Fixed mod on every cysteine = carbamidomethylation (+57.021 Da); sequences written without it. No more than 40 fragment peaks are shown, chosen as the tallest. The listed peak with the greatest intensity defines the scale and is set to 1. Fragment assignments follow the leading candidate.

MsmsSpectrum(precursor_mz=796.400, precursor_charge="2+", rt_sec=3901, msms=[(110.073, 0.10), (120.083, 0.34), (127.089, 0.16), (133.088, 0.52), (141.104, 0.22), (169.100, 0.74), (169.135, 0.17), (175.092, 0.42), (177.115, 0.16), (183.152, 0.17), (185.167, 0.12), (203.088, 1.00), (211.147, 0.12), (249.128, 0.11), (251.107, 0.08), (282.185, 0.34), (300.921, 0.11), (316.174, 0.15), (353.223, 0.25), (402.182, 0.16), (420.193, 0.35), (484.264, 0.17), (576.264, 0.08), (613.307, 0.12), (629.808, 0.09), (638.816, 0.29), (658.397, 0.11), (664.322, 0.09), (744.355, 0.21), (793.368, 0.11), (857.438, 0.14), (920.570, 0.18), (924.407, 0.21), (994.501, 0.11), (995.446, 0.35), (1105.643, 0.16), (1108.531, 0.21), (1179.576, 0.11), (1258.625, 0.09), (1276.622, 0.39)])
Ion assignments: 420.193 y3; 664.322 y5; 793.368 y6; 924.407 y7; 995.446 y8; 1108.531 y9; 1179.576 y10; 1276.622 y11; 638.816 y11++; 203.088 b2; 316.174 b3; 484.264 b5; 402.182 y3-H2O; 629.808 y11-H2O++; 175.092 a2; 141.104 internal PA-CO; 169.100 internal PA; 183.152 internal IP-CO; 211.147 internal IP; 282.185 internal IPA; 353.223 internal PAIA; 613.307 internal PAIAME; 110.073 imm H
Best match: AMIPAIAMEMIHTY
Confidence in the match: 99%
Alternative assignments: -
Molecular formula: C71H114N16O19S3
Theoretical neutral mass: 1590.7608 Da
Intensity explained: 68%
Bond coverage: 9 of 13
Observed mass: 1590.785 Da

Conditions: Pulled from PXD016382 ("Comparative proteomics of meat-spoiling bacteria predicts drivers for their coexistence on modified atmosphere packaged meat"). Sample conditions: material: bacterial cells; medium: meat simulation medium; time: exponential growth phase. The enzyme used for digestion was trypsin. Setup: Q Exactive HF-X, HCD.